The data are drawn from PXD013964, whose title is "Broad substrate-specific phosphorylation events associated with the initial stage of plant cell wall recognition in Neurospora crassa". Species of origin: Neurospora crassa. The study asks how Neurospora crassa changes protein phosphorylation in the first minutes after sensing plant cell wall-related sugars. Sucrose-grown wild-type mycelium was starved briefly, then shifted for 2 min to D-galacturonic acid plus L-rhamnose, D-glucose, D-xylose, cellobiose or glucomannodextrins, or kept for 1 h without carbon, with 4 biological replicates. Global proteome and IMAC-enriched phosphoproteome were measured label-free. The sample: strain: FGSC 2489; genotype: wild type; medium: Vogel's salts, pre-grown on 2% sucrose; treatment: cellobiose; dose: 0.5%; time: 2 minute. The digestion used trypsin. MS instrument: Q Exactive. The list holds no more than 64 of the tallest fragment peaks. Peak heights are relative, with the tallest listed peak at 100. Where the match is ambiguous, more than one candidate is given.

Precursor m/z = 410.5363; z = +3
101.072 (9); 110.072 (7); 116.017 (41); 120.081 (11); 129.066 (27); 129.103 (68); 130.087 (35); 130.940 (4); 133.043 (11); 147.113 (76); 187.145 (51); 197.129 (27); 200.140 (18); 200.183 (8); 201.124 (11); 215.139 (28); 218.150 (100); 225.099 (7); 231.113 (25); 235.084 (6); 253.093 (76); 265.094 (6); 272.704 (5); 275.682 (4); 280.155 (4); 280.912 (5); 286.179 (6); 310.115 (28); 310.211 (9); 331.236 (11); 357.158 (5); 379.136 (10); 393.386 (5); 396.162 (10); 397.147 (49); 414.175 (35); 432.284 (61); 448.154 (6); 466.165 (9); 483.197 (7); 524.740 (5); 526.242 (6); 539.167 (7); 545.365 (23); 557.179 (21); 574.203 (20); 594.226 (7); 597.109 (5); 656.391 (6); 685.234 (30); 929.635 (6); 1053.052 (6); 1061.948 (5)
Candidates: {"DHGSC[+57.0215]QITIAK": "very high, 99%"}
Modifications: carbamidomethylation on C5 | Molecular formula: C50H84N16O18S | Theoretical neutral mass: 1228.5870 Da | Precursor mass error: +0.0 ppm | Backbone bonds with an ion: 9 of 10 | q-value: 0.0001 | Precursor neutral mass: 1228.587 Da | Order not fixed by the main ion series: D1-H2
Annotated peaks: [(101.072, "Q immonium"), (110.072, "H immonium"), (129.103, "y1-H2O+"), (130.087, "y1-NH3+"), (133.043, "C(cam) immonium"), (147.113, "y1+"), (187.145, "internal IT-CO"), (197.129, "internal IT-H2O"), (200.140, "y2-H2O+"), (201.124, "y2-NH3+"), (215.139, "internal IT"), (218.150, "y2+"), (225.099, "a2+"), (235.084, "b2-H2O+"), (253.093, "b2+"), (286.179, "internal TIA"), (310.115, "b3+"), (331.236, "y3+"), (379.136, "b4-H2O+"), (397.147, "b4+"), (432.284, "y4+"), (539.167, "b5-H2O+"), (545.365, "y5+"), (557.179, "b5+"), (656.391, "y6-NH3+"), (685.234, "b6+")]